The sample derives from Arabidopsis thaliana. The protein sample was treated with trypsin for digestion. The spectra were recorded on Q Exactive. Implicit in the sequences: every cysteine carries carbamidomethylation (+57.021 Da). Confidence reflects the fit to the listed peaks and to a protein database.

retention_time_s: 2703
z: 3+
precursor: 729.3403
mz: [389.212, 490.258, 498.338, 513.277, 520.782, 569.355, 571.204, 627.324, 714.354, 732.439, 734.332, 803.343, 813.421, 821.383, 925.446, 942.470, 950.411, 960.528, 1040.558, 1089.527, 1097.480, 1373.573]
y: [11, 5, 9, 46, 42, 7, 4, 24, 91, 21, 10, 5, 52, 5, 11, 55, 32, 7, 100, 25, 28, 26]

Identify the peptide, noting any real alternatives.
N[+0.9840]KDDIFSEFFEVSNPSGPR (0.90)

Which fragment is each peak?
y5+ = 513.277; y6+ = 627.324; y7+ = 714.354; b6+ = 734.332; b7-H2O+ = 803.343; y8+ = 813.421; b7+ = 821.383; y9-NH3+ = 925.446; y9+ = 942.470; b8+ = 950.411; y10+ = 1089.527; b9+ = 1097.480; b11+ = 1373.573

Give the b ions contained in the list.
b6, b7, b8, b9 and b11.